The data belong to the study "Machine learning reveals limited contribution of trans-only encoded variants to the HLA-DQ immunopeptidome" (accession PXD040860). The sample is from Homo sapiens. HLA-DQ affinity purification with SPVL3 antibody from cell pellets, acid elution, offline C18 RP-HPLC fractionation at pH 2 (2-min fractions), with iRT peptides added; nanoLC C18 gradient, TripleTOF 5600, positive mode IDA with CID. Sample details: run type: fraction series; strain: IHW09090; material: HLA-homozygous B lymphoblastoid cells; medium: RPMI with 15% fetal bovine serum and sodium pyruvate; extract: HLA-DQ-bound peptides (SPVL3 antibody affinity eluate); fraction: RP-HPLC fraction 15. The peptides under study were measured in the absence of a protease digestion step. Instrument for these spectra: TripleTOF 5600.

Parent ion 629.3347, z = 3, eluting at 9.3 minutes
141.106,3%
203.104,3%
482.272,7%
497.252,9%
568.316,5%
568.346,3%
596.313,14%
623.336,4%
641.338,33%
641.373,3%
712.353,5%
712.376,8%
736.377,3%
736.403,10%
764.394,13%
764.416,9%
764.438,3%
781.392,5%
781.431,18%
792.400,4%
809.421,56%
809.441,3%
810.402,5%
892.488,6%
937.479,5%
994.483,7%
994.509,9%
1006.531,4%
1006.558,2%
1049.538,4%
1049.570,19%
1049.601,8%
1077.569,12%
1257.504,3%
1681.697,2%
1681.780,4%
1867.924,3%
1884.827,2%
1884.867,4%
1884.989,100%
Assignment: [-17.0265]-QAASRVPAKGGAPAPSRGPQ (90%)
Mass error: -5.1 ppm
Explained intensity: 53%
Backbone bonds with an ion: 9 of 19
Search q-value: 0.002
Organism: Homo sapiens
Order not shown by the fragments: Q1-R5, P7-A8, P15-Q20
Peak assignments:
482.272  int. PAKGGA
497.252  b5
568.316  a6
596.313  b6
623.336  b14(2+)
641.338  y6
712.376  y7
736.403  a8
764.394  b8
764.438  y16-H2O(2+)
792.400  y8-NH3
809.421  y8
892.488  b9
937.479  y10
994.509  y11
1006.531  b11
1049.570  a12
1077.569  b12